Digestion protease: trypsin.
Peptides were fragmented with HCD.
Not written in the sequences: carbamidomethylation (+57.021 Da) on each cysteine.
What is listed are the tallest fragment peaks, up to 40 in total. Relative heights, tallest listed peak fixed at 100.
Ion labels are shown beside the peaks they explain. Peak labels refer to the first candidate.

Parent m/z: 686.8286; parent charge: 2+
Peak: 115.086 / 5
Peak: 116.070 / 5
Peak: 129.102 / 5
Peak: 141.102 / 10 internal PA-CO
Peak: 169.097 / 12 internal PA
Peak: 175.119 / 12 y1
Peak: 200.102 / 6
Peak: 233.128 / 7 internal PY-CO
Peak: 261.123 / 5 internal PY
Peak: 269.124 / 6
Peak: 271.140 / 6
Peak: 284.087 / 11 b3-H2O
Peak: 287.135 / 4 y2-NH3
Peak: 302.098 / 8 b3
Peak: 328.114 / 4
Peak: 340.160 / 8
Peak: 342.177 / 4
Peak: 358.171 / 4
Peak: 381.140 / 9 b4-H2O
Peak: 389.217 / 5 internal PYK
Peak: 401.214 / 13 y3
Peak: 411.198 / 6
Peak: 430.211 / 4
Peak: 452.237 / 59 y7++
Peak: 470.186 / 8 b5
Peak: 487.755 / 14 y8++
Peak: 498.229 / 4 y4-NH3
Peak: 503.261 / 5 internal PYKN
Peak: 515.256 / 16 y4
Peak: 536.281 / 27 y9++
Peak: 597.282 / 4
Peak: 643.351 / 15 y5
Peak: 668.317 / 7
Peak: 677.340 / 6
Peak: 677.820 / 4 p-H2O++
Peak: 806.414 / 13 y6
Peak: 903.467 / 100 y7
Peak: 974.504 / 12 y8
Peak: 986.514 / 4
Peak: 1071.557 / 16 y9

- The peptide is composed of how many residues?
  Length: 12 residues.

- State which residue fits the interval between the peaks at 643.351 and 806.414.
  Subtraction gives 163.063, which matches the residue mass of tyrosine (Y) (163.063).

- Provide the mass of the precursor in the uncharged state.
  That works out to 1371.643 Da: (m/z − 1.00728) × 2.

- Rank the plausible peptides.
  EGDPAPYKNPER [0.99]

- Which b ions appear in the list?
  b3 and b5.

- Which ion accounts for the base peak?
  That's y7 at m/z 903.467, in other words the last 7 residues (PYKNPER), charge 1+.